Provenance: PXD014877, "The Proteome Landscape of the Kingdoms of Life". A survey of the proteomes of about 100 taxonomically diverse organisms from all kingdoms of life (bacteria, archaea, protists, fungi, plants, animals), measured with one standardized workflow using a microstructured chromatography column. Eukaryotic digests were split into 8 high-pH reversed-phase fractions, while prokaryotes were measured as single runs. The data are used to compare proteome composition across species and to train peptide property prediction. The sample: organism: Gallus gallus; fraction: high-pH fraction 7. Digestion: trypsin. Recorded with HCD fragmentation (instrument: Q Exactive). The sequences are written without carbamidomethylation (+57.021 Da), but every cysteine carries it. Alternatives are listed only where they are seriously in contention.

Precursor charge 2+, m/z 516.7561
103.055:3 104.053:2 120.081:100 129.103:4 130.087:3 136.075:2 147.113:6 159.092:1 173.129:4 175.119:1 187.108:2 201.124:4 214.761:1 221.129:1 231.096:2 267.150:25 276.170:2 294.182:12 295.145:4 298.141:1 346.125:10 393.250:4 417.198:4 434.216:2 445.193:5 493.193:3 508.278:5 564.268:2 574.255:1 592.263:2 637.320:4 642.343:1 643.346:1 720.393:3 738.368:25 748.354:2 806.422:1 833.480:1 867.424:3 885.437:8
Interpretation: FFTEDVFK (secure)
Mods: none
Mass error: +1.2 ppm
Explained intensity: 85%
Bonds covered: 7 of 7
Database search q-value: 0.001
Measured neutral mass: 1031.498 Da
Residues the ladder does not order: none
Matched peaks: 147.113 y1 | 294.182 y2 | 393.250 y3 | 508.278 y4 | 637.320 y5 | 738.368 y6 | 885.437 y7 | 295.145 b2 | 129.103 y1-H2O | 130.087 y1-NH3 | 276.170 y2-H2O | 867.424 y7-H2O | 434.216 y7-H2O²⁺ | 267.150 a2 | 231.096 internal-TE | 346.125 internal-TED | 445.193 internal-TEDV | 493.193 internal-FTED | 120.081 imm. F